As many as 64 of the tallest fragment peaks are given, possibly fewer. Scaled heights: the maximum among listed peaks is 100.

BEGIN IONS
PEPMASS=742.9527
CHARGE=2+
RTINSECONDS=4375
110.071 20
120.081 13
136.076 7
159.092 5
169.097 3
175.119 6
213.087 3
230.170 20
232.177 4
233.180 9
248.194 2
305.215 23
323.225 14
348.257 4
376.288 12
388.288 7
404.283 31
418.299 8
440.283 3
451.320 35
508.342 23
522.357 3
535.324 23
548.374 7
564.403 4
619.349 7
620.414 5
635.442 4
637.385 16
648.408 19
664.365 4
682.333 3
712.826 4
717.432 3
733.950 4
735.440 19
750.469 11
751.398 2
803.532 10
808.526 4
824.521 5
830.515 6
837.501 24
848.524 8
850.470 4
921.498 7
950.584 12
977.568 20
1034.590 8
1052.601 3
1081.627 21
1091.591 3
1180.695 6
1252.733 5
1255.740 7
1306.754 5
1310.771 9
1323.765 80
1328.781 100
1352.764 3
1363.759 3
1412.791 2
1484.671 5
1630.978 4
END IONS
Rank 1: [+304.2071]-VMLSLEGK[+304.2071] (0.99)
Modifications: a TMTpro tag on the N-terminus and a TMTpro tag on K8; Chemical formula: C54[13C]14H119N11[15N]4O18S; Theoretical neutral mass: 1483.8929 Da; Mass error: -1.4 ppm; Backbone bonds with an ion: 7 of 7; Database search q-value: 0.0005; Source protein: X-ray repair cross complementing 5 (Xrcc5, A0ABK0LB79); Protein positions: 355-362; Protein's organism: Rattus norvegicus; Order taken from the database: none
Identified fragments: y1 = 451.320, y2 = 508.342, y3 = 637.385, y4 = 750.469, y5 = 837.501, y6 = 950.584, y7 = 1081.627, b1 = 404.283, b2 = 535.324, b3 = 648.408, b4 = 735.440, b5 = 848.524, b6 = 977.568, b7 = 1034.590, b4-H2O = 717.432, b5-H2O = 830.515, a1 = 376.288, a3 = 620.414, precursor-H2O++ = 733.950, whole tag = 305.215

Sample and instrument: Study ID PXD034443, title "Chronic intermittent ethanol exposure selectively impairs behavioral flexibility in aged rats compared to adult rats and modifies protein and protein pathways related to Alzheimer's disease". The specimen is from Rattus norvegicus. The sample: material: hippocampus; time: young adult (8 weeks old at start); tmt mix: ethanol gavage and water gavage rats; fraction: 14. The protein sample was treated with trypsin for digestion. Instrument used: Q Exactive HF.